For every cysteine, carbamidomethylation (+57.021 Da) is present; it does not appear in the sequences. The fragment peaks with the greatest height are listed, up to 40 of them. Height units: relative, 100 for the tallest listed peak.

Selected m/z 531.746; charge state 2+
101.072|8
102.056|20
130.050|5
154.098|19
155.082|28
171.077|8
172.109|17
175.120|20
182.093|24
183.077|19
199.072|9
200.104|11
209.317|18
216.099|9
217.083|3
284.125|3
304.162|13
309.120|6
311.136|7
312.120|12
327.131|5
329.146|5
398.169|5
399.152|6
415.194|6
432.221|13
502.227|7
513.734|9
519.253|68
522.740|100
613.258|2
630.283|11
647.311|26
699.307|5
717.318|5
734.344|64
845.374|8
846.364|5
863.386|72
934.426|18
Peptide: QAESQSQER, probability 0.99
Modified residues: none | Bond coverage: 8 of 8 | Taxon: Homo sapiens | Measured neutral mass: 1061.477 Da | Order taken from the database: none
Ions assigned: 175.120 [y1], 304.162 [y2], 432.221 [y3], 519.253 [y4], 647.311 [y5], 734.344 [y6], 863.386 [y7], 934.426 [y8], 200.104 [b2], 329.146 [b3], 415.194 [y3-NH3], 502.227 [y4-NH3], 630.283 [y5-NH3], 717.318 [y6-NH3], 845.374 [y7-H2O], 846.364 [y7-NH3], 182.093 [b2-H2O], 183.077 [b2-NH3], 311.136 [b3-H2O], 312.120 [b3-NH3], 398.169 [b4-H2O], 399.152 [b4-NH3], 613.258 [b6-H2O], 101.072 [a1], 172.109 [a2], 522.740 [p-H2O^2+], 199.072 [int. ES-H2O], 216.099 [int. SQ], 217.083 [int. ES], 102.056 [imm E]

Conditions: The material is from Homo sapiens. The proteins underwent trypsin digestion. Fragmented using HCD.